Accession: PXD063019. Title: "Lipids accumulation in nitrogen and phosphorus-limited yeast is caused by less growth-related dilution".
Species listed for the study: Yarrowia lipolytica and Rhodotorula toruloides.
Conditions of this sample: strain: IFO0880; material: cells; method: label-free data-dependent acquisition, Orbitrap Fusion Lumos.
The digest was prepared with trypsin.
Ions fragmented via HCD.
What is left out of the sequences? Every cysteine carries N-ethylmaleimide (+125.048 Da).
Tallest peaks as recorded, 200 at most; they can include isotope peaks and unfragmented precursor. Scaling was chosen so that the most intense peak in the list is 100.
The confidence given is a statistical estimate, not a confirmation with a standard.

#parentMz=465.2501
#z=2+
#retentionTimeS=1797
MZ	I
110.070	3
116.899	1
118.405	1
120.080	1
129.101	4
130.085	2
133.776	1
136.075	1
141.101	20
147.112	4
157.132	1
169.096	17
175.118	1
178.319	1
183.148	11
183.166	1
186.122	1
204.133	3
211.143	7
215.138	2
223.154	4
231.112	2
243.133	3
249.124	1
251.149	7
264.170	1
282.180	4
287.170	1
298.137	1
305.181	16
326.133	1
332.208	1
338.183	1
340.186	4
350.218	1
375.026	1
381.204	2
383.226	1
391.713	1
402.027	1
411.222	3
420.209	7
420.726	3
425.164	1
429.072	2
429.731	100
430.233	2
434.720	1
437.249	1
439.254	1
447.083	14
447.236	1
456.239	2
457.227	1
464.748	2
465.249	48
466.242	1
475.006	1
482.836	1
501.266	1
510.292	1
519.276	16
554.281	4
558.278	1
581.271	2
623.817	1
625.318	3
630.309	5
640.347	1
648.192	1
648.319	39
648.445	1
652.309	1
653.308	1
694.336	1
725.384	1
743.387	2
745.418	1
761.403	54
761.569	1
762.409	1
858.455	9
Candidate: APLEVN(deam)TGK (99%)
Mods: deamidation on N6
Formula: C40H68N10O15
Calculated monoisotopic mass: 928.4866 Da
Matched intensity: 86%
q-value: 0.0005
Precursor neutral mass: 928.486 Da
Residues whose order the peaks leave open: none
Marked peaks:
ion	m/z
y1	147.11
y2	204.13
y3	305.18
y4	420.21
y5	519.28
y6	648.32
y7	761.40
y7++	381.20
y8	858.46
y8++	429.73
b2	169.10
b3	282.18
b4	411.22
b5	510.29
b6	625.32
y1-H2O	129.10
y1-NH3	130.09
y2-H2O	186.12
y3-H2O	287.17
y5-H2O	501.27
y6-H2O	630.31
y7-H2O	743.39
y8-H2O++	420.73
b3-H2O	264.17
a2	141.10
a4	383.23
prec-H2O++	456.24
prec++	465.25
int. PL-CO	183.15
int. PL	211.14
int. LE-CO	215.14
int. LE	243.13
int. PLE	340.19
int. PLEV	439.25
int. LEVN(deam)	457.23
int. PLEVN(deam)	554.28
y8++ iso1	430.23
y7 iso1	762.41